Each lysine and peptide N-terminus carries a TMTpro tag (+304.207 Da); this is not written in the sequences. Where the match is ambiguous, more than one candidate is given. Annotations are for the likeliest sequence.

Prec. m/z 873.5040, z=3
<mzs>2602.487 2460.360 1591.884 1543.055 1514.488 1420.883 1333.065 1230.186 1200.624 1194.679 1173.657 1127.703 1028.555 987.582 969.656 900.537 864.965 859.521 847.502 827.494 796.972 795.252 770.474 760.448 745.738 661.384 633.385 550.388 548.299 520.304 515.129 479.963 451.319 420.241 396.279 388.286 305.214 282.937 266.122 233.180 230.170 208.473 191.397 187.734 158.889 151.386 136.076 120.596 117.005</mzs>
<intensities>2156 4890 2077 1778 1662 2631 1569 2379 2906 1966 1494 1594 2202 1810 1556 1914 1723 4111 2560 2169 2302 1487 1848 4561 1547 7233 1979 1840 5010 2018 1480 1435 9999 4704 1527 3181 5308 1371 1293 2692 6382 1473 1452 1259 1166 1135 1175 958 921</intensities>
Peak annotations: 451.319: y1 +K; 550.388: y2 +V; 770.474: y4 +GY; 827.494: y5 +G; 420.241: b1 +D; 548.299: b2 +Q; 661.384: b3 +I; 760.448: b4 +V; 859.521: b5 +V; 987.582: b6 +Q; 520.304: a2; 633.385: a3; 136.076: Imm-Y; 305.214: whole tag
Shortlist:
#1 DQIVVQKGDEAGGYVK (prob. 99%)
Chemical formula: C98[13C]21H195N23[15N]6O35 | Explained intensity: 43% | Taxon: Mus musculus | Measured neutral mass: 2617.490 Da

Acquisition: The biological material was derived from Mus musculus. The sample: strain: C57BL/6J; genotype: wild type; mixed in run: ages 6, 15, 24 and 30 months. The protease used was trypsin. Acquired on Orbitrap Fusion Lumos.